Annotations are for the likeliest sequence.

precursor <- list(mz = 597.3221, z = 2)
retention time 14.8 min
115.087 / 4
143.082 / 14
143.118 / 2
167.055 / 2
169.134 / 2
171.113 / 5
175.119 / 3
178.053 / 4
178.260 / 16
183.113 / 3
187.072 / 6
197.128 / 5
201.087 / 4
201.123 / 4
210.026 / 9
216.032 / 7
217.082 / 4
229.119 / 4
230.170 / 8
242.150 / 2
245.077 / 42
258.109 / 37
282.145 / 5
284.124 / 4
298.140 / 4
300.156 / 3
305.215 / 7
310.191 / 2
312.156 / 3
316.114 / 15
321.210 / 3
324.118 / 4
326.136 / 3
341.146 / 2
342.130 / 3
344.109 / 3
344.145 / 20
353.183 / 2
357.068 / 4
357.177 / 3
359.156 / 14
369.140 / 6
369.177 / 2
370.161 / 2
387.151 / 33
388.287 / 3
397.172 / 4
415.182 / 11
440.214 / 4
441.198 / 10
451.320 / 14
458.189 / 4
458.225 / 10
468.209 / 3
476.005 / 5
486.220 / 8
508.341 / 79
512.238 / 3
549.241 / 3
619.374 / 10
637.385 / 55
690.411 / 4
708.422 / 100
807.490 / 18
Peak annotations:
451.320  y1
508.341  y2
637.385  y3
708.422  y4
807.490  y5
143.082  b2
258.109  b3
387.151  b4
486.220  b5
619.374  y3-H2O
690.411  y4-H2O
369.140  b4-H2O
468.209  b5-H2O
115.087  a2
359.156  a4
458.225  a5
143.118  internal-VA-CO
171.113  internal-VA
187.072  internal-AD
201.087  internal-AE
201.123  internal-EV-CO
217.082  internal-DE-CO
229.119  internal-EV
245.077  internal-DE
282.145  internal-EVA-H2O
300.156  internal-EVA
316.114  internal-ADE
326.136  internal-DEV-H2O
344.145  internal-DEV
357.177  internal-VAEG
415.182  internal-ADEV
305.215  cleaved tag
Suggested sequence: AADEVAEGK[+304.2071]
Confidence in the match: 99%
Modified residues: a TMTpro tag on K9 | Calculated monoisotopic mass: 1192.6260 Da | Bonds covered: 7 of 8 | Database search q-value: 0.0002 | Source protein: Fumarate hydratase, mitochondrial (Fh, P97807) | Position in protein: 120-128 | Taxon: Mus musculus | Observed mass: 1192.630 Da | Order taken from the database: none

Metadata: The origin of the sample is Mus musculus. Recorded for this sample: material: heart. The peptides result from digestion with trypsin. Acquisition details: instrument Orbitrap Fusion Lumos, fragmentation HCD.